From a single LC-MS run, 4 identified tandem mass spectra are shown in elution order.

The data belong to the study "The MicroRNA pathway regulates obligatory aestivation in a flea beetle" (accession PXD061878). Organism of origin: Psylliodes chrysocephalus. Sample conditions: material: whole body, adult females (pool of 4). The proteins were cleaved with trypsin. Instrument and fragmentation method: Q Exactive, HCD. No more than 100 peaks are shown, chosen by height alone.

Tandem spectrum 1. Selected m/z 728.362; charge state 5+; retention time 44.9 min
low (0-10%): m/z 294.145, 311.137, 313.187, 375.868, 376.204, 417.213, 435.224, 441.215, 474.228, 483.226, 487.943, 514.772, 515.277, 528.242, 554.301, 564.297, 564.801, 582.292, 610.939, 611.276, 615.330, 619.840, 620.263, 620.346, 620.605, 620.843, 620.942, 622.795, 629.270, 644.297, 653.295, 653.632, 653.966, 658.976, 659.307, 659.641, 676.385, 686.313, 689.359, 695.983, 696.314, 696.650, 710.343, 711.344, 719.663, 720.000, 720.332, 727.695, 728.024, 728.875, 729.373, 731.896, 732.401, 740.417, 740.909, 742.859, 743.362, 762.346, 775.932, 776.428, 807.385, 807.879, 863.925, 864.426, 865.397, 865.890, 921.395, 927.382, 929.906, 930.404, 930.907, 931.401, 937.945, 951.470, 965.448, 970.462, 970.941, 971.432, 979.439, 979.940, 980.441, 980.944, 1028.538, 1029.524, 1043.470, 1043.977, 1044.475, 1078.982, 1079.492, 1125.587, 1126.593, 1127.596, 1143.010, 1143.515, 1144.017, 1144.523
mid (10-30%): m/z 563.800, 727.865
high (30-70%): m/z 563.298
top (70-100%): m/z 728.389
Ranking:
1. APNTNMPTGVLHEHDDEVQAQIIPPEISKPSDR selected as M+2 90%
Marked peaks:
- internal-AQI, 313.19
- y10+++, 375.87
- y10+++ 13C, 376.20
- y4, 474.23
- y9++, 514.77
- y9++ 13C, 515.28
- y10-H2O++, 554.30
- y10++, 563.30
- y10++ 13C, 563.80
- y10++ 13C2, 564.30
- y10++ 13C3, 564.80
- y11++, 619.84
- y11++ 13C, 620.35
- y11++ 13C2, 620.84
- b6, 629.27
- b18+++, 653.30
- b18+++ 13C, 653.63
- b18+++ 13C2, 653.97
- y12++, 676.39
- y6, 689.36
- b19+++, 695.98
- b19+++ 13C, 696.31
- b19+++ 13C2, 696.65
- b20+++, 719.66
- b20+++ 13C, 720.00
- b20+++ 13C2, 720.33
- y13-NH3++, 731.90
- y13-NH3++ 13C, 732.40
- y13++, 740.42
- b21+++, 762.35
- y14++, 775.93
- y14++ 13C, 776.43
- b17-NH3++, 921.40
- b17++, 929.91
- b17++ 13C, 930.40
- b17++ 13C2, 930.91
- b17++ 13C3, 931.40
- b10-H2O, 965.45
- b18++, 979.44
- b18++ 13C, 979.94
- b18++ 13C2, 980.44
- b18++ 13C3, 980.94
- y9, 1028.54
- b19++, 1043.47
- b19++ 13C, 1043.98
- b19++ 13C2, 1044.48
- b20++, 1078.98
- b20++ 13C, 1079.49
- y10, 1125.59
- y10 13C, 1126.59
- y10 13C2, 1127.60
- b21++, 1143.01
- b21++ 13C, 1143.52
- b21++ 13C2, 1144.02
- b21++ 13C3, 1144.52

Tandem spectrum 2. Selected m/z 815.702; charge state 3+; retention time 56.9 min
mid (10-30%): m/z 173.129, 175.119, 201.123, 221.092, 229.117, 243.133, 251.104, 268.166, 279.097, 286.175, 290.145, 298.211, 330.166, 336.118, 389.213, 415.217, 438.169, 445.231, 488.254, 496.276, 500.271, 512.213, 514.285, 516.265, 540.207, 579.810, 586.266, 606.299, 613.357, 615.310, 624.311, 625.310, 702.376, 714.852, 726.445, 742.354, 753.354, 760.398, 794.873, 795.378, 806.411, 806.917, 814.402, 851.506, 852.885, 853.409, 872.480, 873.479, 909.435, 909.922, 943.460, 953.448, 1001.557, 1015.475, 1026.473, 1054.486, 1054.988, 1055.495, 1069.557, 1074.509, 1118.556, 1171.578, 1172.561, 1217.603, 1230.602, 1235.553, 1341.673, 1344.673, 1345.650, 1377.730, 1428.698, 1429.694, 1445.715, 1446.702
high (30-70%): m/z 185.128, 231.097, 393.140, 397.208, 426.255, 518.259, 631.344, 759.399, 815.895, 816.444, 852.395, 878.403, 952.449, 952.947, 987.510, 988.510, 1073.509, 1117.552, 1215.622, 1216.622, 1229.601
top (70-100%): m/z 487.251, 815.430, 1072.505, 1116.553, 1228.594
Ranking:
1. GDYGFSLDC(cam)SIGVGYVEHPQDK selected as M+2 99%
Marked peaks:
- b3, 336.12
- b4, 393.14
- y4, 487.25
- y4 13C, 488.25
- a5, 512.21
- b5, 540.21
- y5-H2O, 606.30
- y5, 624.31
- y5 13C, 625.31
- y13++, 714.85
- y6, 753.35
- y14++, 794.87
- y14++ 13C, 795.38
- y15++, 852.40
- y17++, 952.45
- y17++ 13C, 952.95
- y17++ 13C2, 953.45
- y8, 1015.48
- y19++, 1054.49
- y19++ 13C, 1054.99
- y19++ 13C2, 1055.50
- y9, 1072.51
- y9 13C, 1073.51
- y9 13C2, 1074.51
- y10, 1171.58
- y11, 1228.59
- y11 13C, 1229.60
- y11 13C2, 1230.60
- y12, 1341.67
- y13, 1428.70
- y13 13C, 1429.69

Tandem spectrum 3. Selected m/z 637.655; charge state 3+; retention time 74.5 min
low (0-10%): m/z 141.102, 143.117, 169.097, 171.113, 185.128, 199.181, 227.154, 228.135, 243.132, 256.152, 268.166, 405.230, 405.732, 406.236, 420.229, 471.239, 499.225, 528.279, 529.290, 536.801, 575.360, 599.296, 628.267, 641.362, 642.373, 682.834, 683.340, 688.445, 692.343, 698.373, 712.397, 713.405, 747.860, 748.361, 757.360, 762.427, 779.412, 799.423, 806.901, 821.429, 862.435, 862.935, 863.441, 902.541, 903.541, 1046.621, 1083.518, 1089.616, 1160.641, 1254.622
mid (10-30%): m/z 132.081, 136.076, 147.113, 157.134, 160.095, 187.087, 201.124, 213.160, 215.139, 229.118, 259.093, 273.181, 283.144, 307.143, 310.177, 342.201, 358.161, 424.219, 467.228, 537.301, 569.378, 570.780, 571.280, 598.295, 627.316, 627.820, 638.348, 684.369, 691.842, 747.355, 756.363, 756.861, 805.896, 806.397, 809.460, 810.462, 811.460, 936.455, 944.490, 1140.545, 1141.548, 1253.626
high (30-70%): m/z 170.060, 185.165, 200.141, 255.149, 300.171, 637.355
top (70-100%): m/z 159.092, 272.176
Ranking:
1. WLVEELGFDHFINYK selected as M+1 99%
Marked peaks:
- Y immonium, 136.08
- internal-LG-CO, 143.12
- y1, 147.11
- W immonium, 159.09
- W immonium 13C, 160.10
- internal-LG, 171.11
- internal-LV-CO, 185.17
- internal-IN-CO, 200.14
- internal-VE-CO, 201.12
- internal-LV, 213.16
- internal-EL-CO, 215.14
- internal-IN, 228.14
- internal-VE, 229.12
- internal-EL, 243.13
- internal-EE, 259.09
- a2, 272.18
- a2 13C, 273.18
- b2, 300.17
- y2, 310.18
- internal-LVE, 342.20
- internal-VEE, 358.16
- y3, 424.22
- b4, 528.28
- y4, 537.30
- y9++, 570.78
- y9++ 13C, 571.28
- y10++, 627.32
- y10++ 13C, 627.82
- y11-H2O++, 682.83
- y11-H2O++ 13C, 683.34
- y5, 684.37
- y11++, 691.84
- y11++ 13C, 692.34
- y12-H2O++, 747.36
- y12-H2O++ 13C, 747.86
- y12-H2O++ 13C2, 748.36
- y12++, 756.36
- y12++ 13C, 756.86
- y12++ 13C2, 757.36
- y13++, 805.90
- y13++ 13C, 806.40
- y13++ 13C2, 806.90
- y6, 821.43
- y14++, 862.44
- y14++ 13C, 862.94
- y14++ 13C2, 863.44
- y7, 936.46
- y8, 1083.52
- y9, 1140.55
- y9 13C, 1141.55
- y10, 1253.63
- y10 13C, 1254.62

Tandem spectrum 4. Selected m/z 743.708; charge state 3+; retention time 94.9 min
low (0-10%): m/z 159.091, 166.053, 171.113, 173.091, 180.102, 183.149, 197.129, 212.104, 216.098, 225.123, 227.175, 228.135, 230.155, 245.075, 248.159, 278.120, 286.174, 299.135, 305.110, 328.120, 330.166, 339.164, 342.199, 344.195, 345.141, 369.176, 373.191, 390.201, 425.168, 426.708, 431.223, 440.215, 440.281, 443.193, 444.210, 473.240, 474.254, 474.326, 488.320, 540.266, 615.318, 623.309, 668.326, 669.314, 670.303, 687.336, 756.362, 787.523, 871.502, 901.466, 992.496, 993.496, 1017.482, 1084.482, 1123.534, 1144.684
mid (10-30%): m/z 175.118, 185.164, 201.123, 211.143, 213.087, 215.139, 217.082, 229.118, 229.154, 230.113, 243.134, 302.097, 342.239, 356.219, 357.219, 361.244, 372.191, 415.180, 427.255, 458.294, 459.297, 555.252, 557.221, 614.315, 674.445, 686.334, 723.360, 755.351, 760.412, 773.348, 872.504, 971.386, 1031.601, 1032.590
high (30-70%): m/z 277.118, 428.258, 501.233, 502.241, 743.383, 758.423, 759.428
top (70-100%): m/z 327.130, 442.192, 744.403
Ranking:
1. EINTDISPFVSEILDIPDNP selected as M+1 90%
Marked peaks:
- y2-H2O, 212.10
- y2-NH3, 213.09
- a2, 215.14
- b2-H2O, 225.12
- y2, 230.11
- b2, 243.13
- y3-H2O, 327.13
- internal-TDI, 330.17
- b3-H2O, 339.16
- internal-PFV, 344.20
- y3, 345.14
- internal-EIL, 356.22
- y4-NH3, 425.17
- b4-H2O, 440.22
- y4, 442.19
- y4 13C, 443.19
- internal-INTD, 444.21
- b6-H2O, 668.33
- b6-NH3, 669.31
- y6, 670.30
- b6, 686.33
- b6 13C, 687.34
- b7-H2O, 755.35
- b9, 1017.48